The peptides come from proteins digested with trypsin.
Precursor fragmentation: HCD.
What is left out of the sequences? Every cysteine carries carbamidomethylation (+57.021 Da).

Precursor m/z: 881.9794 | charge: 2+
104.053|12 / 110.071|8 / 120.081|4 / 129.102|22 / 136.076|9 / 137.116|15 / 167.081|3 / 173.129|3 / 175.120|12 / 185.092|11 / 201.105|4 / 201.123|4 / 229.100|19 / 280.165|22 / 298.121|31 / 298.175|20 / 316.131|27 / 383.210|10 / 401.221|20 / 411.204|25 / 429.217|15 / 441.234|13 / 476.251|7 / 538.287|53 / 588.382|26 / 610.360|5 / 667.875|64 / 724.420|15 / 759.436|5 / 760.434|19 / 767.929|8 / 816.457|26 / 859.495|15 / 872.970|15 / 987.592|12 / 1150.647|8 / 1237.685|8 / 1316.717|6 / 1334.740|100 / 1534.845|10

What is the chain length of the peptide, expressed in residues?
Number of residues: 16.

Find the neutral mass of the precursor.
Computed: 1761.944 Da. Method: (m/z − 1.00728) × 2.

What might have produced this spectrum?
MPSLPSYKVGDKIATR (0.99)

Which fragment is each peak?
104.053: M immonium
136.076: Y immonium
167.081: internal PS-H2O
173.129: internal SL-CO
175.120: y1
185.092: internal PS
201.105: a2
201.123: internal SL
229.100: b2
280.165: internal PSL-H2O
298.121: b3-H2O
298.175: internal PSL
316.131: b3
401.221: a4
411.204: b4-H2O
429.217: b4
476.251: internal PSYK
588.382: y5
667.875: y12(2+)
724.420: y13(2+)
760.434: y7
767.929: y14(2+)
816.457: y15(2+)
859.495: y8
872.970: precursor-H2O(2+)
987.592: y9
1150.647: y10
1237.685: y11
1316.717: y12-H2O
1334.740: y12
1534.845: y14

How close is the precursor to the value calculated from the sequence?
m/z (calc) = 881.9796; error = -0.3 ppm.